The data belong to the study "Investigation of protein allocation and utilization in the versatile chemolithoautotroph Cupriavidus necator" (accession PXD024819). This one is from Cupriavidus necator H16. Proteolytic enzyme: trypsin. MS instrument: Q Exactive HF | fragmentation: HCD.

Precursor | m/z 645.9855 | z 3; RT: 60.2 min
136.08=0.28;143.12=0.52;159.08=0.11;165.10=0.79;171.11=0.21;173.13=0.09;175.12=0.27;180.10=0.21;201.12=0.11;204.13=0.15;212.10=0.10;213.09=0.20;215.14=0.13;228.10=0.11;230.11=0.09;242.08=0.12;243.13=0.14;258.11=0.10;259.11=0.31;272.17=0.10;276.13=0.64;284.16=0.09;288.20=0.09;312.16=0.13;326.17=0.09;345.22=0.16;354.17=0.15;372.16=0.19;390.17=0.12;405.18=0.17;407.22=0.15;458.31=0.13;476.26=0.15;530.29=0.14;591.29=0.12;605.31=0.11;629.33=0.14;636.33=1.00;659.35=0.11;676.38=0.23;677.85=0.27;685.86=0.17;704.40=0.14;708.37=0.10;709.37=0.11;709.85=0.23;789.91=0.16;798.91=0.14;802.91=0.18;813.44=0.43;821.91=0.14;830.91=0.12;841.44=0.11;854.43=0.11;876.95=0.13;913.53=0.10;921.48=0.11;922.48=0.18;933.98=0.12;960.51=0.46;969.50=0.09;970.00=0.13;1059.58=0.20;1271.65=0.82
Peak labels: y1 at 175.12, y2 at 288.20, y3 at 345.22, y4 at 458.31, y5 at 676.38, y6 at 813.44, y6(2+) at 407.22, y7 at 960.51, y8 at 1059.58, y8(2+) at 530.29, y10 at 1271.65, y10(2+) at 636.33, y11(2+) at 709.85, y13(2+) at 830.91, b2 at 276.13, b3 at 405.18, y5-17 at 659.35, y11-64(2+) at 677.85, y13-64(2+) at 798.91, y13-18(2+) at 821.91, b2-17 at 259.11, internal LG-28 at 143.12, internal LG at 171.11, internal PD at 213.09, internal EL-28 at 215.14, internal QE-28 at 230.11, internal EL at 243.13, internal QE at 258.11, internal PDV at 312.16, internal ELM[Oxidation]-18 at 372.16, internal ELM[Oxidation] at 390.17
Possible sequences:
1) FQELM[Oxidation]PDVFHW[Dioxidation]LGIR (0.90)
Calculated mass: 1934.9349 Da | Precursor error: -0.1 ppm | Share of listed intensity explained: 62% | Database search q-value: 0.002 | Residues whose order the peaks leave open: F1-Q2, P6-D7